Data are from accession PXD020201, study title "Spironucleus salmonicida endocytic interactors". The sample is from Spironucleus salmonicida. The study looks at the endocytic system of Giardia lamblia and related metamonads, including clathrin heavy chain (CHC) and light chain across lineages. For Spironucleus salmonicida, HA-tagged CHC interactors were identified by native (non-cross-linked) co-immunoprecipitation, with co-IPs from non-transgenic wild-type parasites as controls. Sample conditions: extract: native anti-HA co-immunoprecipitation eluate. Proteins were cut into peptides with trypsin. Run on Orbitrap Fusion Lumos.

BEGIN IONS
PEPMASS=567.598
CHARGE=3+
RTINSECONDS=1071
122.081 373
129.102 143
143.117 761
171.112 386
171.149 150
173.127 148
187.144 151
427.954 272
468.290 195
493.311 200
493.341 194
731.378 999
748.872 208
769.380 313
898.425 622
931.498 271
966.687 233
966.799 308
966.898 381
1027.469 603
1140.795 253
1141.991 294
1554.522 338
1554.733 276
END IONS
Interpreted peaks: 468.290 -> y4 | 769.380 -> y7 | 898.425 -> y8 | 1027.469 -> y9 | 171.112 -> b2 | 129.102 -> y1-H2O | 143.117 -> a2
Match: AVVEM[Oxidation]QEEDADHLAK
P(correct): 0.90
Matched intensity: 37%
Cleavages seen: 5 of 14
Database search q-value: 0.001
Neutral mass: 1699.772 Da